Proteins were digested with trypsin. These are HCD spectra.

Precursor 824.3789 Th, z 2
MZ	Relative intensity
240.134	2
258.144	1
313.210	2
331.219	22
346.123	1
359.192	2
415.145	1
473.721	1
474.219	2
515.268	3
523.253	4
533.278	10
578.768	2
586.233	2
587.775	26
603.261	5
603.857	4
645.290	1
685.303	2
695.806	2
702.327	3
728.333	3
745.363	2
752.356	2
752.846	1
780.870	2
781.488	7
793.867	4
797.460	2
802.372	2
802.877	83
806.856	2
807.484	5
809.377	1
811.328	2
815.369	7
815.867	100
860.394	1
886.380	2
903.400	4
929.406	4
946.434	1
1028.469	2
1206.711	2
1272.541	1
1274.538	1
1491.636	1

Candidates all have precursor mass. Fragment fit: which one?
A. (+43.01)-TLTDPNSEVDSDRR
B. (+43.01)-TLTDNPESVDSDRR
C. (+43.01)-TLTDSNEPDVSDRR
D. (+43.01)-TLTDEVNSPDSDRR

D - (+43.01)-TLTDEVNSPDSDRR.

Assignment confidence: 0.99
What each peak is: 331.219 y2; 533.278 y4; 745.363 y6; 946.434 y8; 473.721 y8(2+); 523.253 y9(2+); 587.775 y10(2+); 645.290 y11(2+); 695.806 y12(2+); 752.356 y13(2+); 258.144 b2; 359.192 b3; 474.219 b4; 603.261 b5; 702.327 b6; 903.400 b8; 313.210 y2-H2O; 515.268 y4-H2O; 728.333 y6-NH3; 929.406 y8-NH3; 1028.469 y9-NH3; 578.768 y10-H2O(2+); 1272.541 y11-NH3; 240.134 b2-H2O; 886.380 b8-NH3; 815.369 precursor-H2O(2+); 815.867 precursor-NH3(2+); 346.123 internal TDE; 415.145 internal PDSD